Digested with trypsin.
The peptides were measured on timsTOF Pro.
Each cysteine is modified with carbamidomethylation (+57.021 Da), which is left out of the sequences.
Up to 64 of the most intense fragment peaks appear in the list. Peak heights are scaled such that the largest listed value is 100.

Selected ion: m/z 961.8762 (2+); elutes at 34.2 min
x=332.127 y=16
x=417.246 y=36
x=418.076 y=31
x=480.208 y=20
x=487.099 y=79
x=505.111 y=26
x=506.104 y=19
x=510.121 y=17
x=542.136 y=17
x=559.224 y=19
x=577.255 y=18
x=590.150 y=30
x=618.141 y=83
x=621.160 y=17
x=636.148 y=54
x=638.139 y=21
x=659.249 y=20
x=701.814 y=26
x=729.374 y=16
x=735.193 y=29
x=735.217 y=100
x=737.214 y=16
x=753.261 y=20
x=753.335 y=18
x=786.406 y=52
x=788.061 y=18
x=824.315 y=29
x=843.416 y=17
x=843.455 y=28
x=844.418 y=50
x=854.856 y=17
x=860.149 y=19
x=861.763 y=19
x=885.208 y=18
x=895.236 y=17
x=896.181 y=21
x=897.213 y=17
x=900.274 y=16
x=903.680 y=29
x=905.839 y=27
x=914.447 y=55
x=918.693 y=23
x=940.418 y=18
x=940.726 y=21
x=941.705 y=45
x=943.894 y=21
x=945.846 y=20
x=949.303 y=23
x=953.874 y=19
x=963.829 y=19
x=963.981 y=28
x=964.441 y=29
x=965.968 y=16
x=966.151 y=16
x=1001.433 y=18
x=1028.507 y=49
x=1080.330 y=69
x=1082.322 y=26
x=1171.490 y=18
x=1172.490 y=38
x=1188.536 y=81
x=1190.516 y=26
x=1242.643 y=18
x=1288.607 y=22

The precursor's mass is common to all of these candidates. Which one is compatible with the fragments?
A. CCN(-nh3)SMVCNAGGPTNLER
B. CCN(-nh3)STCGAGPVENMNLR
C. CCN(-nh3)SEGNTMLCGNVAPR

A: CCN(-nh3)SMVCNAGGPTNLER.

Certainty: 90%
Identified fragments: y3 +LER at 417.246; y6 +PTN at 729.374; y7 +G at 786.406; y8 +G at 843.416; y9 +A at 914.447; y10 +N at 1028.507; y11 +C at 1188.536; y14^2 +SMV at 753.335; b3 +CCN(-nh3) at 418.076; b4 +S at 505.111; b5 +M at 636.148; b6 +V at 735.217; b7 +C at 895.236; b9 +NA at 1080.330; y11-17 at 1171.490; b4-18 at 487.099; b5-18 at 618.141